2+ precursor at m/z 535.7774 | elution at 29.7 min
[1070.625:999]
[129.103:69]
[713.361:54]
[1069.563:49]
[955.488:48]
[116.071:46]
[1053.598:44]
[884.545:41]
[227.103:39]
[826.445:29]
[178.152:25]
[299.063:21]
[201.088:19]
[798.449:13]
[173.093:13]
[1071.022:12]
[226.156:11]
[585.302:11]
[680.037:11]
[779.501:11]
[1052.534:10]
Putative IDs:
  AEQKQQIEP (almost certain)
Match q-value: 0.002
Protein: EEF1A lysine methyltransferase 1 (EEF1AKMT1, Q8WVE0)
Order not fixed by the main ion series: A1-E2, Q3-Q5
Peaks accounted for: y1 = 116.07; a2 = 173.09; b2 = 201.09; y2-H2O = 227.10; b5 = 585.30; b6 = 713.36; a7 = 798.45; b7 = 826.45; b8 = 955.49

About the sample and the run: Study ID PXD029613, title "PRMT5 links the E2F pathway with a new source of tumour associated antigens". Sample from Homo sapiens. The sample: strain: HCT116; material: colon cancer cells. Undigested sample; no protease applied. Measurements were performed with Orbitrap Fusion Lumos as the instrument.